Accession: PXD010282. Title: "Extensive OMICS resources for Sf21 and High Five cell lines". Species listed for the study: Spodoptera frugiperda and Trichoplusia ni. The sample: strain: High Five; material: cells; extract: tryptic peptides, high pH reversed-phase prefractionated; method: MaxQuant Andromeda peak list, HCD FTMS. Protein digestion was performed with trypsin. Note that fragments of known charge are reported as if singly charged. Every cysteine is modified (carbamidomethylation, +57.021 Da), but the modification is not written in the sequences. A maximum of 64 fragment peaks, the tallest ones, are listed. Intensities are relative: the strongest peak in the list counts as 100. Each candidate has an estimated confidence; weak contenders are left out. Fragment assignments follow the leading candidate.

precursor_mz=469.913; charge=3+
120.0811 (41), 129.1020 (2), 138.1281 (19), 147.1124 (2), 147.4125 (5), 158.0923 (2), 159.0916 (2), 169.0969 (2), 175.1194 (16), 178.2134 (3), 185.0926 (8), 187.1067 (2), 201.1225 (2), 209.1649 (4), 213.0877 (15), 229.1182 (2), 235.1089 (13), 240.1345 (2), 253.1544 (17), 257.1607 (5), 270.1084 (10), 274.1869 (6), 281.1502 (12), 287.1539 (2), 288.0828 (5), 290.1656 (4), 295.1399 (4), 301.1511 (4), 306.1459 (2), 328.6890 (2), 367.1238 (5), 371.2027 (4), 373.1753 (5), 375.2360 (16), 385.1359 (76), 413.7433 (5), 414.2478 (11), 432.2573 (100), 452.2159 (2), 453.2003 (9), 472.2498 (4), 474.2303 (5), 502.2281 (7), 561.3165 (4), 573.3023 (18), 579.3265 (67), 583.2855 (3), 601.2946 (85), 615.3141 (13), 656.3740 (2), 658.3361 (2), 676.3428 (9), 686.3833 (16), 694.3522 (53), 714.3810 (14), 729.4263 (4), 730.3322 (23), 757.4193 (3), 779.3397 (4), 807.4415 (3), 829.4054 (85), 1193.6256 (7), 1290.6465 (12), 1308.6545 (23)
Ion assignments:
y(1)	175.1194
y(2)	274.1869
y(3)	375.2360
y(4)	432.2573
y(5)	579.3265
y(5)²⁺	290.1656
y(6)	694.3522
y(7)	807.4415
y(10)	1193.6256
y(11)	1308.6545
b(3)	371.2027
b(4)	472.2498
b(5)	601.2946
b(5)²⁺	301.1511
b(6)	714.3810
b(7)	829.4054
y(1)-NH3	158.0923
y(2)-NH3	257.1607
y(4)-H2O	414.2478
y(5)-H2O	561.3165
y(6)-H2O	676.3428
y(11)-H2O	1290.6465
b(5)-H2O	583.2855
a(2)	187.1067
a(5)	573.3023
a(6)	686.3833
int. TV	201.1225
int. ID	229.1182
int. FGT	306.1459
int. DRTE	502.2281
F immonium	120.0811
Interpretation: VDRTEIDFGTVR - 99%
Mods: none | Theoretical neutral mass: 1406.7154 Da | Bond coverage: 11 of 11 | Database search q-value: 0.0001 | Species: Trichoplusia ni